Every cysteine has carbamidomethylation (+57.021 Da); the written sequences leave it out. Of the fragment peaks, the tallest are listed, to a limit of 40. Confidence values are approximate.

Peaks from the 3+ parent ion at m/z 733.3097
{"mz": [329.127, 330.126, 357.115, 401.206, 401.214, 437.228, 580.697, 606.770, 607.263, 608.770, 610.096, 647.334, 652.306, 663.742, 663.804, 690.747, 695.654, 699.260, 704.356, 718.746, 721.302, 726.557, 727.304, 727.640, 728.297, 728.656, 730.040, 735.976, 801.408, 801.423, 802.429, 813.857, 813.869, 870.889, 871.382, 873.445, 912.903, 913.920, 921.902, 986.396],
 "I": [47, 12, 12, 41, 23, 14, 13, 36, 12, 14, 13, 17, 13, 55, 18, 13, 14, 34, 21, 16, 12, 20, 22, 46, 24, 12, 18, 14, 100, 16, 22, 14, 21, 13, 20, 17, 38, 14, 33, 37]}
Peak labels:
  647.334 y6
  704.356 y7
  801.408 y8
  401.206 y8 2+
  606.770 y11 2+
  813.857 y14 2+
  870.889 y15 2+
  986.396 b7
  663.742 b9 2+
  699.260 b10 2+
  690.747 b10-NH3 2+
  329.127 a2
  727.304 precursor-H2O 3+
  727.640 precursor-NH3 3+
Call: Y(+79.97)LTNEREPY(+79.97)APGTEGNVK
How sure: 90%
Mods: phosphorylation on Y1 and phosphorylation on Y9
Theoretical neutral mass: 2196.9130 Da
Share of listed intensity explained: 52%
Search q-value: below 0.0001
Precursor neutral mass: 2196.907 Da

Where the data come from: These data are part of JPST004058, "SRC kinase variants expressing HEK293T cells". Taxon: Homo sapiens. Experimental condition: strain: HEK293T; material: cell lysate; extract: TiO2 phosphopeptide enrichment. The digesting enzyme was trypsin.